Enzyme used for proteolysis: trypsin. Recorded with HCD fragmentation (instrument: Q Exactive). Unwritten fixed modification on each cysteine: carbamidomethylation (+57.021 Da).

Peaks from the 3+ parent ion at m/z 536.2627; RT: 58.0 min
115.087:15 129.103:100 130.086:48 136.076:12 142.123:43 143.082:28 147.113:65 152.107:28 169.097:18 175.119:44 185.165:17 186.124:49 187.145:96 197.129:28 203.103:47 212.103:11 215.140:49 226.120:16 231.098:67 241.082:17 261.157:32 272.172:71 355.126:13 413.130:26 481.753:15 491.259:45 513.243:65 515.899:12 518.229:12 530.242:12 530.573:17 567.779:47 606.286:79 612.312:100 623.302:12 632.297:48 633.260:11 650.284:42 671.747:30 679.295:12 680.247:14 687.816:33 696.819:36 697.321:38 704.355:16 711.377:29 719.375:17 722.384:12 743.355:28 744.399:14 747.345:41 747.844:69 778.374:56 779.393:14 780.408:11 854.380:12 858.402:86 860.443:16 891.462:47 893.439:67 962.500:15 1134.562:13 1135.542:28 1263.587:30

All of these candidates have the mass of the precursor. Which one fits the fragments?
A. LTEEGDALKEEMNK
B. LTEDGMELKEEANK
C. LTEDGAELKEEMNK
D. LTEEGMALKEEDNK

The answer is A. b and y ions matched to peaks: 15 for A, 7 for B, 10 for C and 10 for D.

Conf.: 99%
Ions assigned: y1-18 129.103 | y1-17 130.086 | y1 147.113 | a2 187.145 | b2-18 197.129 | b2 215.140 | y2 261.157 | y8^2+ 481.753 | internal-KEEM 518.229 | b5 530.242 | y10^2+ 567.779 | y11-18^2+ 623.302 | y11^2+ 632.297 | y5-17 633.260 | y5 650.284 | y12-18^2+ 687.816 | y12^2+ 696.819 | y12^2+ 13C 697.321 | y13^2+ 747.345 | y13^2+ 13C 747.844 | y6 778.374 | y7 891.462 | y8 962.500 | y10 1134.562 | y11 1263.587